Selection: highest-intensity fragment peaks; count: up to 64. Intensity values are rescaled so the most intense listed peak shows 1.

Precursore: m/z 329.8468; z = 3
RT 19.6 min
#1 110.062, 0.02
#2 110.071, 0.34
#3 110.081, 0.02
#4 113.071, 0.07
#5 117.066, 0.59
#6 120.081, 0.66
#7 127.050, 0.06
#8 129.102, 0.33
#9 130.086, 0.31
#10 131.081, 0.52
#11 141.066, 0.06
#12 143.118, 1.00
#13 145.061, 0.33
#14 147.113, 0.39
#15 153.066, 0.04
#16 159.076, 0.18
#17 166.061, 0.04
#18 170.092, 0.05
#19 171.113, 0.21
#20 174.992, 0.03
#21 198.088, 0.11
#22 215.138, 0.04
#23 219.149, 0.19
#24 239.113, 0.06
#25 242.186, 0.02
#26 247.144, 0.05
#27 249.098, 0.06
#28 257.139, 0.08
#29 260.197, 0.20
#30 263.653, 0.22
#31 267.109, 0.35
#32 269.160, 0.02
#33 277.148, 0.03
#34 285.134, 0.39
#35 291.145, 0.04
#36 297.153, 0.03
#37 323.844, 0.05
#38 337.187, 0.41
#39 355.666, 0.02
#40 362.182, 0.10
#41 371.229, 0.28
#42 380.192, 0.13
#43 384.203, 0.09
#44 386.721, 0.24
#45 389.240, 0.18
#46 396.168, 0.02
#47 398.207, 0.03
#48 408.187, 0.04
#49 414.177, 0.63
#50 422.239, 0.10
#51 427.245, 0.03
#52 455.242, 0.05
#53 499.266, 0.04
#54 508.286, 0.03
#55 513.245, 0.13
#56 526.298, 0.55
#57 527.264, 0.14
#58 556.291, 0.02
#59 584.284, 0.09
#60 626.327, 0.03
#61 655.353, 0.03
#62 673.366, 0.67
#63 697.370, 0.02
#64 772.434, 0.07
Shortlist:
1) GSAVFHEIK (99%)
Elemental formula: C45H70N12O13; Calculated mass: 986.5185 Da; Precursor mass error: +0.0 ppm; Matched intensity: 94%; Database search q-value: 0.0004; Protein: Cartilage intermediate layer protein 1 (CILP, O75339); Neutral mass: 986.519 Da; Order taken from the database: G1-S2
Peak labels:
#1 110.062, 0.02 [?]
#2 110.071, 0.34 [immonium H]
#3 110.081, 0.02 [?]
#4 113.071, 0.07 [?]
#5 117.066, 0.59 [a2]
#6 120.081, 0.66 [immonium F]
#7 127.050, 0.06 [b2-18]
#8 129.102, 0.33 [y1-18]
#9 130.086, 0.31 [y1-17]
#10 131.081, 0.52 [internal SA-28]
#11 141.066, 0.06 [internal SA-18]
#12 143.118, 1.00 [internal AV-28]
#13 145.061, 0.33 [b2]
#14 147.113, 0.39 [y1]
#15 153.066, 0.04 [?]
#16 159.076, 0.18 [internal SA]
#17 166.061, 0.04 [?]
#18 170.092, 0.05 [?]
#19 171.113, 0.21 [internal AV]
#20 174.992, 0.03 [?]
#21 198.088, 0.11 [b3-18]
#22 215.138, 0.04 [?]
#23 219.149, 0.19 [internal VF-28]
#24 239.113, 0.06 [internal HE-28]
#25 242.186, 0.02 [y2-18]
#26 247.144, 0.05 [internal VF]
#27 249.098, 0.06 [internal HE-18]
#28 257.139, 0.08 [internal FH-28]
#29 260.197, 0.20 [y2]
#30 263.653, 0.22 [y4^2+]
#31 267.109, 0.35 [internal HE]
#32 269.160, 0.02 [?]
#33 277.148, 0.03 [?]
#34 285.134, 0.39 [internal FH]
#35 291.145, 0.04 [b6-18^2+]
#36 297.153, 0.03 [b4-18]
#37 323.844, 0.05 [precursor-18^3+]
#38 337.187, 0.41 [y5^2+]
#39 355.666, 0.02 [b7-18^2+]
#40 362.182, 0.10 [internal HEI-18]
#41 371.229, 0.28 [y3-18]
#42 380.192, 0.13 [internal HEI]
#43 384.203, 0.09 [internal VFH]
#44 386.721, 0.24 [y6^2+]
#45 389.240, 0.18 [y3]
#46 396.168, 0.02 [internal FHE-18]
#47 398.207, 0.03 [?]
#48 408.187, 0.04 [?]
#49 414.177, 0.63 [internal FHE]
#50 422.239, 0.10 [y7^2+]
#51 427.245, 0.03 [?]
#52 455.242, 0.05 [internal AVFH]
#53 499.266, 0.04 [?]
#54 508.286, 0.03 [y4-18]
#55 513.245, 0.13 [internal VFHE]
#56 526.298, 0.55 [y4]
#57 527.264, 0.14 [internal FHEI]
#58 556.291, 0.02 [?]
#59 584.284, 0.09 [?]
#60 626.327, 0.03 [?]
#61 655.353, 0.03 [y5-18]
#62 673.366, 0.67 [y5]
#63 697.370, 0.02 [?]
#64 772.434, 0.07 [y6]

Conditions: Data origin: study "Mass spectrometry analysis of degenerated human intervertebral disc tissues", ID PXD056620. The origin of the sample is Homo sapiens. FFPE sections lysed in SDS/TEAB, sonicated, S-Trap trypsin digestion, R3 desalting; nanoLC (UltiMate 3000) on Q Exactive HF Orbitrap, DDA, label-free. The sample: material: intervertebral disc; clinical group: degenerative disc disease. The digest was prepared with trypsin. Data were collected with HCD fragmentation on Q Exactive HF.